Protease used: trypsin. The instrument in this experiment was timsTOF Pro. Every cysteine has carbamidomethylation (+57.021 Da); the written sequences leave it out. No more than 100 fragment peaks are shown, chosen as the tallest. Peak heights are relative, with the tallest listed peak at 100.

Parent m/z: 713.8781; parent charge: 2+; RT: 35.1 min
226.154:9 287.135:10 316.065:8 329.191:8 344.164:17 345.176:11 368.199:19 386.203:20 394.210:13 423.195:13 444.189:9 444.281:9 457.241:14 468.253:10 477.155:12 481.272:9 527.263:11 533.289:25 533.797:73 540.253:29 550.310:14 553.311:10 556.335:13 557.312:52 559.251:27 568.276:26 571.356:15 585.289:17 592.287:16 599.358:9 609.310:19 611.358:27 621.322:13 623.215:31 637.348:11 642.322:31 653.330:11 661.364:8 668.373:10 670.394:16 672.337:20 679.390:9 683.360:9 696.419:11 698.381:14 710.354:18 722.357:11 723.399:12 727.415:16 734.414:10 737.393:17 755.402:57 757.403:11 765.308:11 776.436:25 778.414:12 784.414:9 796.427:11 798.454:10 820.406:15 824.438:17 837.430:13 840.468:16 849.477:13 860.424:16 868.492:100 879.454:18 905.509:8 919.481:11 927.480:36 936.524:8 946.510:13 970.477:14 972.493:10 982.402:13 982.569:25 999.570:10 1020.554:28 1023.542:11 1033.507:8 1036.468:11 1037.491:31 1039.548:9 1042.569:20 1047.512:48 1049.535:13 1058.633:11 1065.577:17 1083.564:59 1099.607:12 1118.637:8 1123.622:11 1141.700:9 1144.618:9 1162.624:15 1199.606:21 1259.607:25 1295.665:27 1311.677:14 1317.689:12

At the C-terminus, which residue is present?
It is proline (P).

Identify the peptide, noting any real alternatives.
AQSVAQGLLNTPMP
Certainty: very strong
Competing matches: none found

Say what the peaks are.
287.135 -> b3; 344.164 -> y3; 368.199 -> b4-H2O; 386.203 -> b4; 444.189 -> int(NTPM); 457.241 -> b5; 559.251 -> y5; 568.276 -> b6-NH3; 585.289 -> b6; 642.322 -> b7; 672.337 -> y6; 737.393 -> b8-H2O; 755.402 -> b8; 824.438 -> y8-H2O; 868.492 -> b9; 1023.542 -> y10-H2O; 1065.577 -> b11-H2O; 1083.564 -> b11; 1162.624 -> b12-H2O; 1311.677 -> b13

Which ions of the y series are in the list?
y3, y5 and y6.

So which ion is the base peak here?
Identity of m/z 868.492: b9 - the first 9 residues (AQSVAQGLL), charge 1+.